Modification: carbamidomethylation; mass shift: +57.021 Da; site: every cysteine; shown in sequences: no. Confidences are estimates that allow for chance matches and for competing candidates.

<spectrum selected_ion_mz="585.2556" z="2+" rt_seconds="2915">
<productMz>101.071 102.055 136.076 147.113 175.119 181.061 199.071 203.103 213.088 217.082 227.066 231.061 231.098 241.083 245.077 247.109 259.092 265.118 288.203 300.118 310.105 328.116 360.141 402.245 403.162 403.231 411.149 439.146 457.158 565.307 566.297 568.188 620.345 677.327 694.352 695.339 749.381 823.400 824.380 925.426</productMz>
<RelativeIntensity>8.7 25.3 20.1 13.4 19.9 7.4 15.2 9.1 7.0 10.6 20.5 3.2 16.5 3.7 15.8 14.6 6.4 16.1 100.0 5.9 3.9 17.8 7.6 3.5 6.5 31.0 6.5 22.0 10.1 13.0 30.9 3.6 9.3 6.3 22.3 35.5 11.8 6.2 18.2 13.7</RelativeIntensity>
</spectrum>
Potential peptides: {"EDTEEYN[Deamidated]LR": 0.90}
Modifications: deamidation on N7 | Precursor error: +7.0 ppm | Share of listed intensity explained: 69% | Backbone bonds with an ion: 7 of 8 | Protein: Heterogeneous nuclear ribonucleoprotein A3 (HNRNPA3, P51991) | Species: Homo sapiens | Measured neutral mass: 1168.497 Da
Assignments:
288.20 y2
695.34 y5
403.23 y3
566.30 y4
102.06 a1
227.07 b2-18
136.08 immonium Y
175.12 y1
824.38 y6
328.12 b3-18
231.10 internal-TE
245.08 b2
925.43 y7
217.08 a2
457.16 b4-18
203.10 internal-TE-28
360.14 internal-TEE
213.09 internal-TE-18
259.09 internal-EE
677.33 y5-18
241.08 internal-EE-18

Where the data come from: Biological source: Homo sapiens. Recorded for this sample: strain: MCF7; material: cell line. Digestion of the proteins employed trypsin. Tandem mass spectra were obtained by HCD.